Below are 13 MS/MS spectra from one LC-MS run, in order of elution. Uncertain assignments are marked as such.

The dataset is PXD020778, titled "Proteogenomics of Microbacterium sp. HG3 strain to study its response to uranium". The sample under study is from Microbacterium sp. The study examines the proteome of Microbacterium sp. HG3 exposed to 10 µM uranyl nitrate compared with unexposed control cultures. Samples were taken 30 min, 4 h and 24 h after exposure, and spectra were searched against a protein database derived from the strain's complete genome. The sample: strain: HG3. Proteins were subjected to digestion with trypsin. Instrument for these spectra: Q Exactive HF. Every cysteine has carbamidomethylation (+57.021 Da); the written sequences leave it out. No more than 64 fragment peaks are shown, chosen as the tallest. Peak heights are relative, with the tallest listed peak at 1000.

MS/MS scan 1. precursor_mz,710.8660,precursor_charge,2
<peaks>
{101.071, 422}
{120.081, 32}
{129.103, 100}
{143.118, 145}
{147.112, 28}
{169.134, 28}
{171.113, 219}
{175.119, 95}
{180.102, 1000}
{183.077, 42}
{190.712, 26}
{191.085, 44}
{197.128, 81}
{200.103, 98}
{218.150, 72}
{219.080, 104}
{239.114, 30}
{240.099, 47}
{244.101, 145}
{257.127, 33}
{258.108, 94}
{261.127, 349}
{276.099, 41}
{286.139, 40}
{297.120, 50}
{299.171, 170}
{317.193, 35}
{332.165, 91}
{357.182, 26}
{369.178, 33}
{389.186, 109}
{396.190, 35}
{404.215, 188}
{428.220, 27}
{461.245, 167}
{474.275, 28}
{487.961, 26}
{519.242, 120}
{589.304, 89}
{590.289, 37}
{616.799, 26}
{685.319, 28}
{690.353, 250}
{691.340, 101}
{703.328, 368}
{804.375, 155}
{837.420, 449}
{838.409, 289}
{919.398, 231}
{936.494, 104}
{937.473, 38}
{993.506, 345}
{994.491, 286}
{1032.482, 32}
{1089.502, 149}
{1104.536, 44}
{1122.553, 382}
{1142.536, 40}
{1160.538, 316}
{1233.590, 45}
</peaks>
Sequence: VAQQ[+0.9840]GVFTQGSAAR (prob. 99%)
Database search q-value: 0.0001
Assigned peaks:
imm(Q)	101.07
imm(F)	120.08
a2	143.12
b2	171.11
y1	175.12
int. Q[+0.9840]GV	286.14
b3	299.17
y3	317.19
y5	461.25
y6	589.30
y12-H2O 2+	616.80
y7	690.35
y8	837.42
y9	936.49
y10	993.51
b11	1104.54
y11	1122.55
y12-NH3	1233.59

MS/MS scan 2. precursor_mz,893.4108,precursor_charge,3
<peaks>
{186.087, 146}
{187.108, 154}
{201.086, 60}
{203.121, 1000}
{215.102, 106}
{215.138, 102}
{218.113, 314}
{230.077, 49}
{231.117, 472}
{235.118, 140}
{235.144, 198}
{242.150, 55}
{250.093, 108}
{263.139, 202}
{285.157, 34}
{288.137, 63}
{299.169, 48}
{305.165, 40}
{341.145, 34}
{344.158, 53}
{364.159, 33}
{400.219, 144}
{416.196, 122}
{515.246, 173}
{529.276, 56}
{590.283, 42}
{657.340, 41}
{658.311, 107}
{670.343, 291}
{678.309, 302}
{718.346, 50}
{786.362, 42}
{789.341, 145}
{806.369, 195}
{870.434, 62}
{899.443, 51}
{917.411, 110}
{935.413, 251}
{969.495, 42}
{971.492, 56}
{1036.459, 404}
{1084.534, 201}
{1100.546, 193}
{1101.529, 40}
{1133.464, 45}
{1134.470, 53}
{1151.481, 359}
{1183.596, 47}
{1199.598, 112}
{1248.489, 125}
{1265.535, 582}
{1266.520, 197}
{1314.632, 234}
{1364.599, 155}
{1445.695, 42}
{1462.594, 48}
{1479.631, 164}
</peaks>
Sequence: MVGQLQKGEEVDVNDTEQYDN[-17.0265]GVK (prob. 70%)
Assigned peaks:
int. GQ	186.09
int. VD-CO	187.11
a2	203.12
int. VD	215.10
int. ND	230.08
b2	231.12
int. QL	242.15
int. VGQ	285.16
b3	288.14
y4	400.22
b4	416.20
y5	515.25
b5	529.28
b6	657.34
y6	678.31
y7-NH3	789.34
y7	806.37
y8-H2O	917.41
y8	935.41
b9	971.49
y9	1036.46
b10	1100.55
y10-H2O	1133.46
y10-NH3	1134.47
y10	1151.48
b11	1199.60
y11-NH3	1248.49
y11	1265.54
b12	1314.63
y12	1364.60
y13-NH3	1462.59
y13	1479.63

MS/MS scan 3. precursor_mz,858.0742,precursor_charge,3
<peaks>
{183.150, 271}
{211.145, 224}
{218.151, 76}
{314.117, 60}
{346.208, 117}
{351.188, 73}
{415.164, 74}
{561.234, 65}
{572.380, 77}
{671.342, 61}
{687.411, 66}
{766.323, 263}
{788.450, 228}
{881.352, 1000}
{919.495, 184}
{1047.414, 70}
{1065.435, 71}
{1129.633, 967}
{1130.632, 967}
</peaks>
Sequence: RGHNEGDDPSM[+15.9949]TQPLMTDLIQAK as its M+2 isotope (prob. 98%)
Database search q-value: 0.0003
Assigned peaks:
int. PL-CO	183.15
int. PL	211.15
y2	218.15
y3	346.21
b3	351.19
int. PSM[+15.9949]TQ	561.23
y5	572.38
int. PLMTDL	671.34
y6	687.41
b7	766.32
y7	788.45
b8	881.35
y8	919.50
b10-H2O	1047.41
b10	1065.44
y10	1129.63
y10 isotope	1130.63

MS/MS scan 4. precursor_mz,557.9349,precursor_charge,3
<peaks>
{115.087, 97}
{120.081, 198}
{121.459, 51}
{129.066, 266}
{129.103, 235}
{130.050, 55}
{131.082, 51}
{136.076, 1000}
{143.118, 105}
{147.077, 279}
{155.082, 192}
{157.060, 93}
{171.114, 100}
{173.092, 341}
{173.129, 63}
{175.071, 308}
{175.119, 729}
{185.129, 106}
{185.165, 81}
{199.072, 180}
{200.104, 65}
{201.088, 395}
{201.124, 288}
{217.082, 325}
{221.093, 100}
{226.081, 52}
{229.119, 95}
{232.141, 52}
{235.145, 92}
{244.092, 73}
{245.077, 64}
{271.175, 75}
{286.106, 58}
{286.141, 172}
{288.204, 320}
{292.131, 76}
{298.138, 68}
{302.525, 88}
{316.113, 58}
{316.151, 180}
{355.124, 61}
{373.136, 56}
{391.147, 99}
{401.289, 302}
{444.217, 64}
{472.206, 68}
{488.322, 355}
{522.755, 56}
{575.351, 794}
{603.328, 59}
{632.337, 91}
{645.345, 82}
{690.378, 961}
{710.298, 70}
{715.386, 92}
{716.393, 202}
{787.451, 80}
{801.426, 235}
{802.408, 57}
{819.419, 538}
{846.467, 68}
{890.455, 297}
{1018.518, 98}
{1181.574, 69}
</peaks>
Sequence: SSSEVYGAAEDSSLLR as its M+1 isotope (prob. 99%)
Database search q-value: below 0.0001
Assigned peaks:
int. GA	129.07
imm(Y)	136.08
a2	147.08
b2-H2O	157.06
int. AE-CO	173.09
int. SL-CO	173.13
b2	175.07
y1	175.12
int. SE-H2O	199.07
int. GAA	200.10
int. AE	201.09
int. SL	201.12
int. SE	217.08
int. YG	221.09
int. EV	229.12
b3-H2O	244.09
int. ED	245.08
y2-NH3	271.18
y2	288.20
int. YGA	292.13
int. SEV-H2O	298.14
int. AED	316.11
int. SEV	316.15
b4-H2O	373.14
b4	391.15
y3	401.29
b5-H2O	472.21
y4	488.32
y5	575.35
y6	690.38
b7	710.30
y7	819.42
y8	890.46
y10	1018.52
y11	1181.57

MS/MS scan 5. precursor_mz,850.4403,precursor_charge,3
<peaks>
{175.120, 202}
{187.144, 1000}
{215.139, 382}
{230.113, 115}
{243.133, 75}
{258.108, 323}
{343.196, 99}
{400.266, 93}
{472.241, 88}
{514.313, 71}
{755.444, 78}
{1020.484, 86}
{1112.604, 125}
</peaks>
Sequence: TIQELEDAGLAGTHIEDQINPKR as its M+1 isotope (prob. 90%)
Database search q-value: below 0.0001
Assigned peaks:
y1	175.12
a2	187.14
b2	215.14
int. AGT	230.11
int. EL	243.13
int. QE	258.11
b3	343.20
y3	400.27
b4	472.24
y4	514.31
y6	755.44
y9	1112.60

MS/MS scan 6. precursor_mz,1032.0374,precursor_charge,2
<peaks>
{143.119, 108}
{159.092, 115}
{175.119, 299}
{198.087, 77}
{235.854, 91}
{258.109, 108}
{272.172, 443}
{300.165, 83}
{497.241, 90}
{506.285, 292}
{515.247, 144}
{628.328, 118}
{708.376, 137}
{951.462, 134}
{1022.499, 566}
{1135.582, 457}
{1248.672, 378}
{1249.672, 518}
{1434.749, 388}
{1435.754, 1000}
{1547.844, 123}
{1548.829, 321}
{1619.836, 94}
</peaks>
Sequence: VAEGSAIWLLAQDTTPHPR as its M+1 isotope (prob. 99%)
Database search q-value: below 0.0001
Assigned peaks:
a2	143.12
imm(W)	159.09
y1	175.12
int. AEG	258.11
y2	272.17
b6-H2O	497.24
y4	506.29
b6	515.25
b7	628.33
y6	708.38
y8	951.46
y9	1022.50
y10	1135.58
y11	1248.67
y11 isotope	1249.67
y12	1434.75
y12 isotope	1435.75
y13	1547.84

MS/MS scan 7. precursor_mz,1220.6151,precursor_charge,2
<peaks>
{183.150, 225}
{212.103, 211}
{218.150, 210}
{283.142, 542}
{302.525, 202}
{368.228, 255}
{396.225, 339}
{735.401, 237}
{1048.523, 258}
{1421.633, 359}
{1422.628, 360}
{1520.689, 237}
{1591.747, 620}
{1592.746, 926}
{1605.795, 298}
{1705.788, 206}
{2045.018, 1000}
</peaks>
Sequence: LPNAPIEIAVEEDGGIAVTCGSAR as its M+1 isotope (prob. 90%)
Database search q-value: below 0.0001
Assigned peaks:
a2	183.15
int. PNA	283.14
a4	368.23
b4	396.23
b7	735.40
y11	1048.52
y14	1421.63
y14 isotope	1422.63
y15	1520.69
y16	1591.75
y16 isotope	1592.75

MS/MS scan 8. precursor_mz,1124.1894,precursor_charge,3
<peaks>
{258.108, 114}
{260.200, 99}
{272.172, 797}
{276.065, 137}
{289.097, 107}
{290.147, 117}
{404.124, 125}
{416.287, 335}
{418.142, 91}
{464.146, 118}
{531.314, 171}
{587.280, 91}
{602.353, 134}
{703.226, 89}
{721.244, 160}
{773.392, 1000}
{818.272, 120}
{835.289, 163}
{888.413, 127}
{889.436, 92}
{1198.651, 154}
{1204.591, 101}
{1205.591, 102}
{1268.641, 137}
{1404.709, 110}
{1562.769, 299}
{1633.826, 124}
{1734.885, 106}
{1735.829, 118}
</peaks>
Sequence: STDCQENPSSMIATLTAGTTVTSKDPVTWDR as its M+1 isotope (prob. 85%)
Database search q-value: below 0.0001
Assigned peaks:
int. QE	258.11
int. DC	276.07
int. CQ	289.10
y2	290.15
int. DCQ	404.12
b4	464.15
int. PSSMIA	587.28
b6-H2O	703.23
b6	721.24
y6	773.39
b7-NH3	818.27
b7	835.29
y7	888.41
y10	1204.59
y10 isotope	1205.59
y12	1404.71
y14	1562.77
y15	1633.83
y16	1734.89

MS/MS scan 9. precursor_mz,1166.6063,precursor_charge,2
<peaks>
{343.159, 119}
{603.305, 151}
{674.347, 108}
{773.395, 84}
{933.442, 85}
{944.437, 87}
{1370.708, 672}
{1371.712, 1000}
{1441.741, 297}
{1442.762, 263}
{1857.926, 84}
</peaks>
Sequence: AVDGVTFSLAPGGLICVAGPTGSGK as its M+1 isotope (prob. 90%)
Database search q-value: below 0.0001
Assigned peaks:
b4	343.16
y7	603.31
y8	674.35
y10	933.44
y15	1370.71
y15 isotope	1371.71
y16	1441.74

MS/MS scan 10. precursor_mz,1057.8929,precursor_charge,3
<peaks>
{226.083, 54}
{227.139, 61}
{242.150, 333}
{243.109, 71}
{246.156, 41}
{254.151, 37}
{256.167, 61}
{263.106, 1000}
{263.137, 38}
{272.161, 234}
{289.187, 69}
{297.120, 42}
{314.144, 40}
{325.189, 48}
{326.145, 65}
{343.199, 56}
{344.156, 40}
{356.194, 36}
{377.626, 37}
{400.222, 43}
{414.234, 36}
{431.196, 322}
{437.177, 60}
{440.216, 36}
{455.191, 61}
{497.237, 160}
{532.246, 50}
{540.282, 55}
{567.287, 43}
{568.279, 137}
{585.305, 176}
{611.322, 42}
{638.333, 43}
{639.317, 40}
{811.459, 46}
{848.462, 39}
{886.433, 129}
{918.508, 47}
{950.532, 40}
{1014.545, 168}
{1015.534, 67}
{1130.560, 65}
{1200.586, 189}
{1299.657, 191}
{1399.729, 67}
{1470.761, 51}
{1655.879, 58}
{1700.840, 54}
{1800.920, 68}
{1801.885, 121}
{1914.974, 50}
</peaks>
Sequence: SALQNAASIAALFLTTEAVVADKPEKTPAPM[+15.9949] (prob. 90%)
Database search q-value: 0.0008
Assigned peaks:
int. LQ	242.15
int. QN	243.11
b3-H2O	254.15
int. IAA	256.17
y2	263.11
b3	272.16
int. QNA	314.14
int. AASI	343.20
int. NAAS	344.16
int. LQN	356.19
b4	400.22
int. VADK	414.23
y4	431.20
b5-NH3	497.24
y5	532.25
b6-H2O	567.29
b6-NH3	568.28
b6	585.31
b7-H2O	638.33
b7-NH3	639.32
y8	886.43
y9-CH4SO	950.53
y9	1014.55
y11	1200.59
y12	1299.66
y17	1800.92

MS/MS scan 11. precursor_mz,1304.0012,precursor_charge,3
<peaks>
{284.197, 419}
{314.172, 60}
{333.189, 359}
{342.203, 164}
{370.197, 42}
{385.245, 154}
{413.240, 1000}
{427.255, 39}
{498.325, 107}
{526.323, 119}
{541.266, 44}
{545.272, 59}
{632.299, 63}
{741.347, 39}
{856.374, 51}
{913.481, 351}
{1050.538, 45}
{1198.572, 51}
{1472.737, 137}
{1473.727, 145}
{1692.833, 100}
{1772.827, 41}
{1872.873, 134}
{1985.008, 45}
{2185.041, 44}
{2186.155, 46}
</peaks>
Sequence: AIVEIPLDGSAAEDASAITVIVQGDGFFAHPALSPDGTR as its M+2 isotope (prob. 85%)
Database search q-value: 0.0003
Assigned peaks:
b3	284.20
y3	333.19
int. IVE	342.20
a4	385.25
b4	413.24
b5	526.32
int. PLDGSA	541.27
y5	545.27
y6	632.30
y9	913.48
y10	1050.54
y14	1472.74
y17	1772.83
y19	1985.01

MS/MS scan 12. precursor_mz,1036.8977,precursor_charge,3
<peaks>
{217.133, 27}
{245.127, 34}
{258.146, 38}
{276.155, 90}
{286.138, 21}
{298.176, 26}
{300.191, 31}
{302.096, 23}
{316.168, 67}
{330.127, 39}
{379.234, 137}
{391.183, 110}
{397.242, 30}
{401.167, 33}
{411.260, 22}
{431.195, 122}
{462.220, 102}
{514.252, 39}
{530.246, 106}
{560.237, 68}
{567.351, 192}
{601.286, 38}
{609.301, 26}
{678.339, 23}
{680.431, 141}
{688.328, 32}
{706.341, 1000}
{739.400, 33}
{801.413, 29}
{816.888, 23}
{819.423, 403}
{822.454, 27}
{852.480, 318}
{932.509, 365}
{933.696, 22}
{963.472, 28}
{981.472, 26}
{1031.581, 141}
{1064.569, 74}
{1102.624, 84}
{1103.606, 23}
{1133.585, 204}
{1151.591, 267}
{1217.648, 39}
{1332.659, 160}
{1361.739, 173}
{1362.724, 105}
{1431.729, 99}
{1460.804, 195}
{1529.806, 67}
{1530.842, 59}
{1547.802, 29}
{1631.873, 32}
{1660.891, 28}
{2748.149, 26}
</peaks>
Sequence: IPTVGVIGDPDSPLVSLVDEAVLLPFADEK as its M+3 isotope (prob. 98%)
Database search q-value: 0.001
Assigned peaks:
int. PF-CO	217.13
int. PF	245.13
y2-H2O	258.15
y2	276.16
int. IGD	286.14
int. PTV	298.18
int. LVS	300.19
int. PFA	316.17
y3	391.18
int. SPLV	397.24
b4	411.26
int. PFAD	431.20
y4	462.22
int. PFADE	560.24
b6	567.35
b7	680.43
y6-H2O	688.33
y6	706.34
y7-H2O	801.41
y7	819.42
b9	852.48
y8	932.51
y9	1031.58
b11	1064.57
y10	1102.62
b12-H2O	1133.59
b12	1151.59
b14	1361.74
b15	1460.80
b16-H2O	1529.81
b17	1660.89

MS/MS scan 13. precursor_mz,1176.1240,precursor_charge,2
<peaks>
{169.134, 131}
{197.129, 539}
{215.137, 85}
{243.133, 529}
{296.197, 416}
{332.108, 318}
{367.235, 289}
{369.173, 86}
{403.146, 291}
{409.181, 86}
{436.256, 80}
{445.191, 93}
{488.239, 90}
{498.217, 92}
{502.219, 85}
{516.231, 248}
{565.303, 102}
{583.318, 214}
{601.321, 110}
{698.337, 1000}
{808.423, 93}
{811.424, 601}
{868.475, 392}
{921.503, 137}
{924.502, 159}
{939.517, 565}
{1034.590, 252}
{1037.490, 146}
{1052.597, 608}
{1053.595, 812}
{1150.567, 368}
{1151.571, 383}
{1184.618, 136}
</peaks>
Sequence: VERAGAGQVRSAGWLLETLAAHG as its M+2 isotope (prob. 55%)
Assigned peaks:
b12-NH3 2+	583.32
y7	698.34
y8	811.42
b9	868.48
y9	924.50